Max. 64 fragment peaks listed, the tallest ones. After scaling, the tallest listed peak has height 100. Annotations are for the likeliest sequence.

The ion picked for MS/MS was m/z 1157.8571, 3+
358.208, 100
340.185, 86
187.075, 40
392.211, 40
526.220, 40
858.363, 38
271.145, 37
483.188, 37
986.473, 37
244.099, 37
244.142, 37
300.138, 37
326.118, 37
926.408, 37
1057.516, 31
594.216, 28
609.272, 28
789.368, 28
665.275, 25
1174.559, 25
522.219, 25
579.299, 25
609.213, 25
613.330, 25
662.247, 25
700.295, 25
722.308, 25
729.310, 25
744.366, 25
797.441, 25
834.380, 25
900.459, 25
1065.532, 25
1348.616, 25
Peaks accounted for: b2 187.08, ANN internal 300.14, y3 358.21, MFL internal 392.21, y6 744.37, y8 986.47, y9 1057.52
Best match: DANNNPIELPQHMFMSIAMFLAQNEQEPNK
Probability correct: 60%
Not ruled out: nothing close
Observed mass: 3470.549 Da

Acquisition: Recorded for this sample: organism: Helicobacter pylori. The proteins were cleaved with trypsin.